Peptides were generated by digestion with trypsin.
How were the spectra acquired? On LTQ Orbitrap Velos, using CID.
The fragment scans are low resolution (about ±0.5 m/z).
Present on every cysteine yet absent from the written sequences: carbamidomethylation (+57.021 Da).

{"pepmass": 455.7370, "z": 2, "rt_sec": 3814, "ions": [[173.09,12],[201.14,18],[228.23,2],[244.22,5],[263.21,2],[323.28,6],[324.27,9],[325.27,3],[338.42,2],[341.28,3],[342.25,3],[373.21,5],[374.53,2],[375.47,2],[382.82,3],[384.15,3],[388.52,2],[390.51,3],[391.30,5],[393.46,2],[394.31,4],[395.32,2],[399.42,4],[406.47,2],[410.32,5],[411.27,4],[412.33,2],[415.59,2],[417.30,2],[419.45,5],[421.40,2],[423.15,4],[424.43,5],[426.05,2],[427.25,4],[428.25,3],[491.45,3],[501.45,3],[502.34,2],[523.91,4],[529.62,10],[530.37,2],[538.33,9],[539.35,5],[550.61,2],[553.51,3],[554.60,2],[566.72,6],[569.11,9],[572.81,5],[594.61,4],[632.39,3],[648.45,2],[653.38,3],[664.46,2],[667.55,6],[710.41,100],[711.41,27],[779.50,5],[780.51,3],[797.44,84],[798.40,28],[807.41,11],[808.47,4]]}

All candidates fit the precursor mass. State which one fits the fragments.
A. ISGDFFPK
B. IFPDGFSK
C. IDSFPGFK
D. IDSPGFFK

A, which is ISGDFFPK. Matched b and y ions: 10 for A, 5 for B, 3 for C and 3 for D.

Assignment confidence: 99%
Explained peaks: 173.09 is a2, 201.14 is b2, 244.22 is y2, 373.21 is b4, 391.30 is y3, 538.33 is y4, 653.38 is y5, 710.41 is y6, 711.41 is y6 iso1, 779.50 is y7-H2O, 780.51 is y7-H2O iso1, 797.44 is y7, 798.40 is y7 iso1